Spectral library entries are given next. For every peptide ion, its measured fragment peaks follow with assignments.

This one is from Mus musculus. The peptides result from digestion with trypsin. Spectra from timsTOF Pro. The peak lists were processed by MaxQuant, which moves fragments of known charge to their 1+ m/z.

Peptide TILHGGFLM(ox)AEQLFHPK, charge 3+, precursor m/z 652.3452
285.154 -- 8.7
329.144 -- 8.8 int AEQ
381.224 -- 16.5 y3
493.762 -- 8.4 b9++
527.280 -- 8.7
528.292 -- 16.0 y4
532.273 -- 9.7
564.509 -- 11.0
579.307 -- 10.5
590.302 -- 8.4
595.297 -- 9.5
596.338 -- 10.7
625.342 -- 15.9
641.376 -- 40.0 y5
671.416 -- 9.1
698.397 -- 17.6 a7
700.395 -- 14.4
726.391 -- 70.4 b7
751.415 -- 19.5
753.411 -- 22.3
759.410 -- 9.4
769.434 -- 52.6 y6
781.403 -- 11.8
807.448 -- 9.7
811.482 -- 28.1 a8
818.405 -- 9.3
823.429 -- 8.6
839.476 -- 90.1 b8
871.947 -- 12.1
898.472 -- 31.1 y7
969.511 -- 49.7 y8
986.511 -- 28.1 b9
1051.547 -- 20.1
1057.551 -- 24.9 b10
1099.511 -- 14.7 y9-NH3
1122.594 -- 17.4 b11-CH4SO
1179.557 -- 8.5
1187.593 -- 11.4
1198.628 -- 10.7
1229.616 -- 9.0
1273.624 -- 10.6
1286.645 -- 29.1
1301.663 -- 11.3
1302.781 -- 13.5
1304.668 -- 100.0
1351.736 -- 13.4
1490.734 -- 11.3 y13
1563.809 -- 9.2 y14-CH4SO
1564.801 -- 12.8 y14-CH4SO isotope
1588.726 -- 8.5
1603.938 -- 8.7
1627.804 -- 26.7 y14
1676.894 -- 11.0 y15-CH4SO
1680.949 -- 13.4
1715.882 -- 16.7
1739.882 -- 15.8
1891.016 -- 23.3
1955.022 -- 62.7 precursor
2235.205 -- 10.4
2254.202 -- 14.2
2504.377 -- 12.4
2553.995 -- 8.6
2643.427 -- 9.2
2816.518 -- 25.4
Conf.: 0.99

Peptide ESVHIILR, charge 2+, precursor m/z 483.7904
251.148 -- 5.1 int HI
270.140 -- 3.7
271.173 -- 4.3 y2-NH3
326.139 -- 4.7
326.218 -- 15.8 y5++
331.679 -- 6.2
333.675 -- 4.3
357.243 -- 4.2
376.252 -- 5.3
382.141 -- 4.4
395.653 -- 4.7
401.286 -- 41.6 y3
407.206 -- 15.5
410.273 -- 5.7
417.189 -- 5.0
435.196 -- 5.8 b4-H2O
440.200 -- 5.7
453.204 -- 5.4 b4
472.613 -- 5.2
485.723 -- 4.6
497.318 -- 7.7
514.369 -- 75.1 y4
520.285 -- 5.6
526.844 -- 3.9
539.301 -- 5.4
546.160 -- 8.9
555.327 -- 6.8
579.308 -- 10.7
580.798 -- 5.1
582.856 -- 5.5
595.298 -- 4.7
604.333 -- 6.7
623.808 -- 5.1
629.768 -- 8.0
642.032 -- 8.4
651.430 -- 100.0 y5
659.366 -- 4.4
667.867 -- 4.6
680.092 -- 4.9
692.370 -- 4.1
702.361 -- 4.2
712.357 -- 4.4
717.348 -- 4.4
732.377 -- 4.2
740.391 -- 5.0
750.497 -- 14.7 y6
752.500 -- 3.7
764.367 -- 4.5
783.404 -- 4.0
826.296 -- 3.9
831.482 -- 3.5
832.458 -- 3.8
837.530 -- 8.0 y7
837.542 -- 7.4
852.464 -- 3.9
853.430 -- 3.4
857.362 -- 5.5
882.508 -- 3.4
920.422 -- 4.0
948.559 -- 23.6
966.551 -- 23.2
968.490 -- 8.4
982.524 -- 3.9
1293.697 -- 4.0
Conf.: 0.99

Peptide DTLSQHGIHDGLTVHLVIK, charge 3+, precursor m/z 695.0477
312.153 -- 2.0 b3-H2O
410.175 -- 1.4 int SQHG
417.196 -- 1.2 b4
532.261 -- 3.0
609.407 -- 2.3 y5
640.352 -- 2.1
641.817 -- 1.3
666.809 -- 1.2
682.310 -- 2.3 b6
688.831 -- 2.5
708.476 -- 2.1 y6
739.336 -- 2.0 b7
748.887 -- 1.1
809.521 -- 6.1 y7
852.418 -- 3.8 b8
961.483 -- 1.8 a9
979.623 -- 4.1 y9
989.484 -- 1.9 b9
1047.510 -- 1.5
1094.659 -- 1.9 y10
1104.505 -- 4.8 b10
1161.524 -- 5.6 b11
1180.617 -- 1.5
1231.709 -- 7.5 y11
1246.612 -- 3.3 a12
1264.644 -- 1.1
1274.611 -- 3.6 b12
1292.664 -- 1.1
1357.645 -- 8.3 b13-H2O
1388.570 -- 9.2
1391.629 -- 1.6
1395.711 -- 4.7
1401.817 -- 4.0 y13
1403.828 -- 3.1
1456.712 -- 2.8 b14-H2O
1466.784 -- 1.1
1474.723 -- 5.2 b14
1494.779 -- 2.6
1538.879 -- 10.4 y14
1579.860 -- 1.1
1583.797 -- 1.9 a15
1607.860 -- 2.8
1611.783 -- 16.3 b15
1648.931 -- 1.1 y15-H2O
1649.910 -- 3.2 y15-NH3
1666.937 -- 2.5 y15
1668.925 -- 1.9
1706.849 -- 1.5 b16-H2O
1708.885 -- 1.1
1724.864 -- 8.2
1724.876 -- 5.2 b16
1735.955 -- 1.4 y16-H2O
1753.967 -- 26.3 y16
1795.956 -- 1.4
1823.928 -- 12.8 b17
1867.052 -- 18.7 y17
1968.098 -- 7.3 y18
2039.106 -- 1.3
2050.086 -- 1.6
2065.114 -- 14.7
2083.122 -- 100.0 precursor
2414.071 -- 1.0
Conf.: 0.99

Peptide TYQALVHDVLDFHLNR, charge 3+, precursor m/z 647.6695
237.122 -- 16.1 a2
304.175 -- 6.9
322.187 -- 32.7
343.689 -- 7.8 y5++
353.182 -- 7.6
363.162 -- 8.1 int YQA
393.174 -- 16.7 b3
402.244 -- 18.2 y3
421.253 -- 11.0 int ALVH
464.211 -- 9.2 b4
539.302 -- 17.3 y4
546.196 -- 8.8
556.255 -- 14.1
577.275 -- 7.4
649.330 -- 14.7
683.852 -- 12.8
686.372 -- 22.1 y5
699.349 -- 8.3
732.277 -- 21.4
740.373 -- 33.0
802.402 -- 11.1
827.458 -- 10.5
832.437 -- 7.2
914.482 -- 25.2 y7
969.426 -- 11.9
997.393 -- 7.8
1013.549 -- 8.4 y8
1020.426 -- 14.1
1084.423 -- 14.9
1097.481 -- 8.9
1128.578 -- 20.1 y9
1197.509 -- 17.8
1209.567 -- 13.3
1229.616 -- 6.6
1260.580 -- 7.0
1265.635 -- 69.8 y10
1281.597 -- 26.7
1295.506 -- 7.7
1295.726 -- 7.3
1316.681 -- 13.5
1364.707 -- 36.0 y11
1394.684 -- 9.7
1421.638 -- 10.1
1429.767 -- 15.1
1477.788 -- 21.9 y12
1548.823 -- 71.7 y13
1567.691 -- 17.9
1600.789 -- 17.4
1616.804 -- 7.5
1659.861 -- 100.0 y14-NH3
1676.884 -- 68.3 y14
1744.799 -- 7.7
1839.949 -- 10.4 y15
1851.820 -- 11.5
1859.908 -- 8.2
1940.990 -- 58.2 precursor
1986.881 -- 6.9
2088.928 -- 7.7
2106.938 -- 14.0
2170.932 -- 46.3
2250.996 -- 8.2
2270.006 -- 28.9
2308.069 -- 8.5
2407.060 -- 10.9
Conf.: 0.99

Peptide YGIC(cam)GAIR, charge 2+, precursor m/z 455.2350
221.095 -- 2.7
271.176 -- 3.0 y2-NH3
288.204 -- 1.7 y2
289.096 -- 3.9 int C(cam)GA
326.669 -- 1.2
331.140 -- 1.3 int GIC(cam)
334.170 -- 1.2
342.212 -- 1.0 y3-NH3
358.123 -- 1.1
359.240 -- 1.4 y3
374.185 -- 1.3
399.232 -- 1.8 y4-NH3
402.182 -- 2.5 int IC(cam)GA
416.260 -- 19.3 y4
431.211 -- 1.3
446.720 -- 2.6 precursor-NH3++
459.201 -- 2.0
484.325 -- 2.6
485.280 -- 1.7
487.263 -- 1.1
495.209 -- 1.1
542.244 -- 1.4
559.265 -- 7.8 y5-NH3
576.291 -- 100.0 y5
689.374 -- 26.0 y6
699.359 -- 1.4
729.369 -- 1.3 y7-NH3
744.888 -- 1.0
746.396 -- 82.5 y7
909.457 -- 3.2 precursor
1459.756 -- 1.4
Conf.: 0.99